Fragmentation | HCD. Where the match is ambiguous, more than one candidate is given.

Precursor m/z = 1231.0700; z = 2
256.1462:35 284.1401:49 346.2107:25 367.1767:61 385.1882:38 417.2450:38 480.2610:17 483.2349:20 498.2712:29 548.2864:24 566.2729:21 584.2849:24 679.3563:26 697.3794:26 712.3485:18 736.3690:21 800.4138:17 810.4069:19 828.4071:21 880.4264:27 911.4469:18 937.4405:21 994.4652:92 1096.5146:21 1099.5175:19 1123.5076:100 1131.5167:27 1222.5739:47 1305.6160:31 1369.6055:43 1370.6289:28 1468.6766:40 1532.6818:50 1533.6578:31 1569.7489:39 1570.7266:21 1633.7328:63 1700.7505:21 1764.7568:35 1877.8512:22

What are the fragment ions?
  346.2107 y3
  417.2450 y4
  548.2864 y5
  736.3690 y7
  880.4264 y9
  937.4405 y10
  994.4652 y11
  1123.5076 y12
  1222.5739 y13
  1369.6055 y14
  1532.6818 y15
  1633.7328 y16
  1764.7568 y17
  1877.8512 y18
  1131.5167 y21^2
  483.2349 b5
  584.2849 b6
  697.3794 b7
  828.4071 b8
  1305.6160 y14-CH4SO
  1468.6766 y15-CH4SO
  1099.5175 y21-CH4SO^2
  566.2729 b6-H2O
  679.3563 b7-H2O
  810.4069 b8-H2O
  911.4469 b9-H2O
  800.4138 a8
  256.1462 internal PW-CO
  284.1401 internal PW
  367.1767 internal PWT-H2O
  385.1882 internal PWT
  498.2712 internal PWTL

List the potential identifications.
AGAPWTLMTYM[Oxidation]VEGGGSSTMAQAK
Est. probability: 0.99
Competing matches: -

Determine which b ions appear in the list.
b5, b6, b7 and b8.

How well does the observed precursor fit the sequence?
Computed m/z 1231.0635, giving +5.3 ppm error.

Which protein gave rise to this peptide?
Uroporphyrinogen decarboxylase (UROD, P06132), residues 155 to 178.

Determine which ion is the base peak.
That's y12 at m/z 1123.5076, in other words the last 12 residues (EGGGSSTMAQAK), charge 1+.